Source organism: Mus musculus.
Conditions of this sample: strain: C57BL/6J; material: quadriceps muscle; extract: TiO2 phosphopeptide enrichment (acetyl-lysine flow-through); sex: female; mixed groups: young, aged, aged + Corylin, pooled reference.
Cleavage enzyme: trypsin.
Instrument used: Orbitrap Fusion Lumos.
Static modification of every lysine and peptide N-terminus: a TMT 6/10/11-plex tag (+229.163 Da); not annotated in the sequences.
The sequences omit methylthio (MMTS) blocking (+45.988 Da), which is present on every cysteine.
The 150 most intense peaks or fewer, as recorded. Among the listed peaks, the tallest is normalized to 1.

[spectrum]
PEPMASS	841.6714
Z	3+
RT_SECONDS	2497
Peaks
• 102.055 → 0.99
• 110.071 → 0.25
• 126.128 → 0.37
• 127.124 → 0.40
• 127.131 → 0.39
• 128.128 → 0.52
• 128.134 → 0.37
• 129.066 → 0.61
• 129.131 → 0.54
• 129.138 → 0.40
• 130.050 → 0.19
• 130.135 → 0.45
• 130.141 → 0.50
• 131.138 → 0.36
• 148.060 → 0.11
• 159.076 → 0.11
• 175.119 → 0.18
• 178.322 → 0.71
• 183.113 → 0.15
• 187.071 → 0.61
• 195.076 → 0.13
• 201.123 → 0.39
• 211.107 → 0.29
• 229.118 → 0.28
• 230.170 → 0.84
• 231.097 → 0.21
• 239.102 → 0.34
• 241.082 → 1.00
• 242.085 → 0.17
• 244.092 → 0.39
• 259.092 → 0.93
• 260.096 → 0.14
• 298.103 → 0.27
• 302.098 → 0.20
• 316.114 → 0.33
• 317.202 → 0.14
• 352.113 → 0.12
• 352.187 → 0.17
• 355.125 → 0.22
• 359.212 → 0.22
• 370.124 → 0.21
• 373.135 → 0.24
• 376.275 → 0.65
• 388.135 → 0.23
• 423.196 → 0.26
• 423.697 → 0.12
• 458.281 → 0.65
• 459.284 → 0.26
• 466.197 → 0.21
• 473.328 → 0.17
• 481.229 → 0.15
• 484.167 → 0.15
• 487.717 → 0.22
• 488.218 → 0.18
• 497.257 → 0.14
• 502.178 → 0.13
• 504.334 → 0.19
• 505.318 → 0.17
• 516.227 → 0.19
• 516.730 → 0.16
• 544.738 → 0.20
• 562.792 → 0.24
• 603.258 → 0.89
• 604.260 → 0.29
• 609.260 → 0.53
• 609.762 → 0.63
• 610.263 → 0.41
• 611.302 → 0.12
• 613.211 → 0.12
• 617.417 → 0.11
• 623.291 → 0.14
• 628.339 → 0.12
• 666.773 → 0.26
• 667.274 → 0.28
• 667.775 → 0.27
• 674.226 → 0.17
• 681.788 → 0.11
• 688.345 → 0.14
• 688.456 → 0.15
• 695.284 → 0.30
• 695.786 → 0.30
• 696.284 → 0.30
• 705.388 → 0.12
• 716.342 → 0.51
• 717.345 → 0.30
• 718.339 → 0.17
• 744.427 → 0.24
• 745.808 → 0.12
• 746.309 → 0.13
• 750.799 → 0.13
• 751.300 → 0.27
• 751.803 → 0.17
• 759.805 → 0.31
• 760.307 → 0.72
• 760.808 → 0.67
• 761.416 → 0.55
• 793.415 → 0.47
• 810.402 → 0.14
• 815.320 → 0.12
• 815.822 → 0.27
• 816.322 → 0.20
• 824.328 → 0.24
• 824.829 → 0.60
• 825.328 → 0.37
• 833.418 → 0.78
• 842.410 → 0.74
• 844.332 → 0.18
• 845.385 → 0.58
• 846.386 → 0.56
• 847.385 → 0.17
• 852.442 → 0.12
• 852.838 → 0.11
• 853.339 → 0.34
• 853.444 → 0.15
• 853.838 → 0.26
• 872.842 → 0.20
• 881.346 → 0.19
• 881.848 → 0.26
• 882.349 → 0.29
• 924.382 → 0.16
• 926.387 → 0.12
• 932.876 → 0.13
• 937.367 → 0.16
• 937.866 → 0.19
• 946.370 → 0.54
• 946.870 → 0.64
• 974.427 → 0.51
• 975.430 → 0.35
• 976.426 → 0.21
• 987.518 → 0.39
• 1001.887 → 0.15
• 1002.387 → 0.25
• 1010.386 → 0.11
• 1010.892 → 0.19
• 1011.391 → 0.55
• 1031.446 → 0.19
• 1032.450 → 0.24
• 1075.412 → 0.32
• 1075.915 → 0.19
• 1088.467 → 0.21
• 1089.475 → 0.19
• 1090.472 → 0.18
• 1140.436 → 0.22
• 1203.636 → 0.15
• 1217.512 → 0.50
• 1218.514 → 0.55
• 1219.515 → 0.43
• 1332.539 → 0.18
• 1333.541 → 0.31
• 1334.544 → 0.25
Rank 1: SCHLEEGGENGEEGGEEEEVE (85%)
Modifications: only the fixed ones | Chemical formula: C96[13C]4H152N25[15N]O46S2 | Calculated monoisotopic mass: 2521.9900 Da | Share of listed intensity explained: 38% | Backbone bonds with an ion: 10 of 20 | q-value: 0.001 | Taxon: Mus musculus | Neutral mass: 2521.992 Da | Termini: one end was not made by the enzyme
Peak identities:
E immonium 102.06
H immonium 110.07
reporter 126.13
reporter 127.12
reporter 127.13
reporter 128.13
reporter 128.13
reporter 129.13
reporter 129.14
y1-18 130.05
reporter 130.14
reporter 130.14
reporter 131.14
y1 148.06
y2-18 229.12
tag ion 230.17
b1 317.20
b5^2 423.20
b5^2 M+1 423.70
b2 466.20
b6^2 487.72
b6^2 M+1 488.22
b7^2 516.23
b7^2 M+1 516.73
b8^2 544.74
b3 603.26
b3 M+1 604.26
b9^2 609.26
b9^2 M+1 609.76
b9^2 M+2 610.26
a4 688.35
b4 716.34
b4 M+1 717.35
b12-17^2 750.80
b13-17^2 815.32
b5 845.39
b5 M+1 846.39
b5 M+2 847.39
b6 974.43
b6 M+1 975.43
b6 M+2 976.43
b7 1031.45
b7 M+1 1032.45
b8 1088.47
b8 M+1 1089.48
b8 M+2 1090.47
b9 1217.51
b9 M+1 1218.51
b9 M+2 1219.52